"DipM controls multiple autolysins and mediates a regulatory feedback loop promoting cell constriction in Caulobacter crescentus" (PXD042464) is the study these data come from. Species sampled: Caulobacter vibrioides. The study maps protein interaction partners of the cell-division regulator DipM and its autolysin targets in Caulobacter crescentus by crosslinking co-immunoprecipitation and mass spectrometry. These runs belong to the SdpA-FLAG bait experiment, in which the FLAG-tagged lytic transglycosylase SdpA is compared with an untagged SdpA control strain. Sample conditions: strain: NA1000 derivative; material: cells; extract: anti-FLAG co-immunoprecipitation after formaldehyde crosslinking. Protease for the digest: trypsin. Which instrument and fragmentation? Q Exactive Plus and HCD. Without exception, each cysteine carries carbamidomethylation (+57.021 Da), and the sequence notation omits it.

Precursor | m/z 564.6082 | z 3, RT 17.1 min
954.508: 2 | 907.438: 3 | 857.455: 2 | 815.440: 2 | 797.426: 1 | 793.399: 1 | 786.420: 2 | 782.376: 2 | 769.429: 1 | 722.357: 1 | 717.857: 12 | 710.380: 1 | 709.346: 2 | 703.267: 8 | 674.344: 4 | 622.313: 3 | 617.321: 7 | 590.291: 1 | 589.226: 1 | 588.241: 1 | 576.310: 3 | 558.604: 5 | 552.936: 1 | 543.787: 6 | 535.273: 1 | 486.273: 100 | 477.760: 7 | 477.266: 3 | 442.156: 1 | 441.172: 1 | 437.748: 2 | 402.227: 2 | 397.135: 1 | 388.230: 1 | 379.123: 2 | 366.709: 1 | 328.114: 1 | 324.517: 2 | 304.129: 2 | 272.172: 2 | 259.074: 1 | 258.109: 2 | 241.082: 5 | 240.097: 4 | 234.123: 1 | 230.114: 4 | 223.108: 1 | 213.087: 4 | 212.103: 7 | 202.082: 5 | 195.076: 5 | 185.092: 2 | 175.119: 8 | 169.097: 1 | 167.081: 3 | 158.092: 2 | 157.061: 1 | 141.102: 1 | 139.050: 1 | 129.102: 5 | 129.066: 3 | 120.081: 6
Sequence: QESNFDPAARSSVGAR (0.99)
Modified residues: none
Precursor mass error: +0.3 ppm
Matched intensity: 82%
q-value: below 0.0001
Measured neutral mass: 1690.803 Da
Stretches of unproven order: S11-A15
Explained peaks:
175.119	y(1)
576.310	y(6)
366.709	y(7)++
402.227	y(8)++
437.748	y(9)++
486.273	y(10)++
543.787	y(11)++
617.321	y(12)++
674.344	y(13)++
717.857	y(14)++
782.376	y(15)++
258.109	b(2)
158.092	y(1)-NH3
786.420	y(8)-NH3
857.455	y(9)-NH3
954.508	y(10)-NH3
477.266	y(10)-H2O++
477.760	y(10)-NH3++
535.273	y(11)-NH3++
709.346	y(14)-NH3++
240.097	b(2)-H2O
241.082	b(2)-NH3
328.114	b(3)-NH3
441.172	b(4)-H2O
442.156	b(4)-NH3
588.241	b(5)-H2O
589.226	b(5)-NH3
703.267	b(6)-H2O
230.114	a(2)
558.604	precursor-H2O+++
129.066	GA internal
141.102	PA-CO internal
169.097	PA internal
185.092	DP-CO internal
202.082	SN internal
213.087	DP internal
120.081	Imm-F